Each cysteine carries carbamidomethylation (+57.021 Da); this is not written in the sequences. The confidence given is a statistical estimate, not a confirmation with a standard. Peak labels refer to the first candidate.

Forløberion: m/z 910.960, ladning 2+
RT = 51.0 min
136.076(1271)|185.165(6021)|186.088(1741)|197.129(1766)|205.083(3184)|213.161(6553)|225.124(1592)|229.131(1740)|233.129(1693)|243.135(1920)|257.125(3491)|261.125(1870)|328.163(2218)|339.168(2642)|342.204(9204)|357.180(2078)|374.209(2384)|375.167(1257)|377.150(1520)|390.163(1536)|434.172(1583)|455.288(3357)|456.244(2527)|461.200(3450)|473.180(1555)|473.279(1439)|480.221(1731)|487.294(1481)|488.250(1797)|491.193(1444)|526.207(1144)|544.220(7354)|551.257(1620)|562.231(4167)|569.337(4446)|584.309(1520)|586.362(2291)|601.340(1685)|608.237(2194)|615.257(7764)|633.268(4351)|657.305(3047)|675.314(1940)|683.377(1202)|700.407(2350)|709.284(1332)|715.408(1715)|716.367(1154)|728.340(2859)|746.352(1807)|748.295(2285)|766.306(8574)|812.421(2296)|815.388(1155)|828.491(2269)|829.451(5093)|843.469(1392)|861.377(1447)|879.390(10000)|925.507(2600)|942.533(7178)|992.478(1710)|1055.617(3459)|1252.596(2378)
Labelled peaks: 205.083 (y2), 390.163 (y5), 461.200 (y6), 608.237 (y7), 709.284 (y8), 766.306 (y9), 879.390 (y10), 992.478 (y11), 1252.596 (y13), 213.161 (b2), 342.204 (b3), 455.288 (b4), 569.337 (b5), 829.451 (b7), 942.533 (b8), 1055.617 (b9), 748.295 (y9-H2O), 815.388 (y10-CH4SO), 861.377 (y10-H2O), 812.421 (b7-NH3), 925.507 (b8-NH3), 185.165 (a2), 186.088 (int(AGG)), 225.124 (int(IE-H2O)), 233.129 (int(PY-CO)), 243.135 (int(IE)), 257.125 (int(AGGA)), 261.125 (int(PY)), 339.168 (int(EIN-H2O)), 357.180 (int(EIN)), 374.209 (int(PYL)), 375.167 (int(NPY)), 377.150 (int(GTM[+15.9949]A)), 487.294 (int(PYLL)), 488.250 (int(INPY)), 136.076 (immonium Y)
Proposed peptide: VIEINPYLLGTM[+15.9949]AGGAAD
Assignment confidence: very high
Chemical formula: C80H129N19O27S
Intensity explained: 63%
Backbone bonds with an ion: 12 of 17
Species: Homo sapiens
Precursor neutral mass: 1819.905 Da

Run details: The biological source of the sample is Homo sapiens. Fragmentation was done with HCD.